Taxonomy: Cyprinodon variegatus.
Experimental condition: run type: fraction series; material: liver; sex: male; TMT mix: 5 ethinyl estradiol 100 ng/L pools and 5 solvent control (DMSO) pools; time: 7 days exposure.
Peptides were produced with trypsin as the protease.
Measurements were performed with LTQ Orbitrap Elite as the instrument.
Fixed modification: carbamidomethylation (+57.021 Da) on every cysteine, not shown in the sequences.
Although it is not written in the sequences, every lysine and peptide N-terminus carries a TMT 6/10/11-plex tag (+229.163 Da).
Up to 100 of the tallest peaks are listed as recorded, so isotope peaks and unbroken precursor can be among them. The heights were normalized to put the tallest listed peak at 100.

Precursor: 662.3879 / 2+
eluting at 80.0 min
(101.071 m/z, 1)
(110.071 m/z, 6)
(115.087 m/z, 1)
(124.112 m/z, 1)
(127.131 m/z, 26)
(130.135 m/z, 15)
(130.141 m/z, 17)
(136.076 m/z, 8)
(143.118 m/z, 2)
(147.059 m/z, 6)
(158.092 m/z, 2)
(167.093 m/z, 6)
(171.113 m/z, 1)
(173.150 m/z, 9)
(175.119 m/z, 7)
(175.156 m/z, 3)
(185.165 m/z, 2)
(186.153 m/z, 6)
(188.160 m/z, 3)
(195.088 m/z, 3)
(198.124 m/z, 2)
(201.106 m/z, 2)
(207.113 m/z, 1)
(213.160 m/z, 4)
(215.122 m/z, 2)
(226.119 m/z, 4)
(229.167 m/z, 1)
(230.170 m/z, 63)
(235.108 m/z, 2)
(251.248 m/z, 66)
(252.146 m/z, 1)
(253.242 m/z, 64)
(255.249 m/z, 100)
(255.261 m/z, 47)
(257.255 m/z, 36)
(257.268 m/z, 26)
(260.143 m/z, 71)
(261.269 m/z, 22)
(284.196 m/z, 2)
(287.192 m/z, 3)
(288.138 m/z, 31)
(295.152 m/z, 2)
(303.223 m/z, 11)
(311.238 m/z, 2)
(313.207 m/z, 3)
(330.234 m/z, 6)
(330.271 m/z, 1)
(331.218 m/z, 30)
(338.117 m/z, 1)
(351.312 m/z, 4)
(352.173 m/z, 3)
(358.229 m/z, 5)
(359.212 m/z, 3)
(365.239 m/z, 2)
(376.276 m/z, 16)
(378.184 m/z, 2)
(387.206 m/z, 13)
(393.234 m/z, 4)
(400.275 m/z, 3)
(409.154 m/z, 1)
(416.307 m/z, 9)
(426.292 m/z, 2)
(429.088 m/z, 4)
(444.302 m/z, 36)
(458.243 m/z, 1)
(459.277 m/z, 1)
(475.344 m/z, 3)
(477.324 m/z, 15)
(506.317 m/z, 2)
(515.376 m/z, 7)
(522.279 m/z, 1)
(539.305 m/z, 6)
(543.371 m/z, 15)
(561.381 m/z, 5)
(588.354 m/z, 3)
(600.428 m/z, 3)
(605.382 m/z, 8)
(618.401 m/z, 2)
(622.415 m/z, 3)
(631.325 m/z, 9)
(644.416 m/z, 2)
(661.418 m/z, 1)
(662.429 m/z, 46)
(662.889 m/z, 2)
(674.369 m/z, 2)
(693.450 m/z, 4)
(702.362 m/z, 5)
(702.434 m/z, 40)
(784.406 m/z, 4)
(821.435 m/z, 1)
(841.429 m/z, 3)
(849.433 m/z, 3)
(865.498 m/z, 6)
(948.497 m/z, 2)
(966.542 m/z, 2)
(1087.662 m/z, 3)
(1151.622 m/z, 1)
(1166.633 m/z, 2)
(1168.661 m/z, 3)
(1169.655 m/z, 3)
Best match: QTGDAFVK
Confidence in the match: high
PTMs: only the fixed ones
Theoretical neutral mass: 1322.7600 Da
Mass error: +0.9 ppm
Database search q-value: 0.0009
Precursor neutral mass: 1322.761 Da
Explained peaks: y1 at 376.276 | y2 at 475.344 | y3 at 622.415 | y4 at 693.450 | y6 at 865.498 | y7 at 966.542 | b1 at 358.229 | b2 at 459.277 | b4 at 631.325 | b5 at 702.362 | b6 at 849.433 | b7 at 948.497 | y3-NH3 at 605.382 | a1 at 330.234 | a5 at 674.369 | a6 at 821.435 | immonium Q at 101.071 | tag ion at 230.170 | tag reporter at 127.131 | tag reporter at 130.135 | tag reporter at 130.141